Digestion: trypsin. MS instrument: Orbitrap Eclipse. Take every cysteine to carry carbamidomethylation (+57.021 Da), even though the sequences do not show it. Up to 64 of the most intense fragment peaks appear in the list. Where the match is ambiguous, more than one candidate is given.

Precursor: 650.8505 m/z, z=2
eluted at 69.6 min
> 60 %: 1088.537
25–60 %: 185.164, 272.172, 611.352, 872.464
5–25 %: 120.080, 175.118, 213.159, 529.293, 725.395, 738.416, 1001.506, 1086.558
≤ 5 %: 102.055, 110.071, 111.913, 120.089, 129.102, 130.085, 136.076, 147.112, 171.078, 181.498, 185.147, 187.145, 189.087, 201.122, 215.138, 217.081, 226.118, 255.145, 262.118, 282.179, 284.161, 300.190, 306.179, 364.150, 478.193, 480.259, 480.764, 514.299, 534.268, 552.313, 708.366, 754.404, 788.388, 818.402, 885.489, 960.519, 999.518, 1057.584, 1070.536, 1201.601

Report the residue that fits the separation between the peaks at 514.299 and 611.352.
The gap amounts to 97.053; the matching residue is proline (P) at residue mass 97.053.

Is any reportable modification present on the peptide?
Modifications to report: none.

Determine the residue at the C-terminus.
R (arginine).

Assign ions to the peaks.
y1 175.118, y2 272.172, y4 514.299, y5 611.352, y5++ 306.179, y6 725.395, y7 872.464, y8 1001.506, y9 1088.537, b2 213.159, b3 300.190, y2-NH3 255.145, y6-NH3 708.366, y9-H2O 1070.536, b3-H2O 282.179, a2 185.164, int SE-CO 189.087, int IS 201.122, int SE 217.081, int FN 262.118, int SEF 364.150, int SEFN 478.193, immonium E 102.055, immonium F 120.080

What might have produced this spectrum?
#1 VISEFNPLEPR (99%)

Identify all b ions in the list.
b2 and b3.

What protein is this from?
Aquarius, putative (TGME49_314410, S8G2P7), residues 1005 to 1015.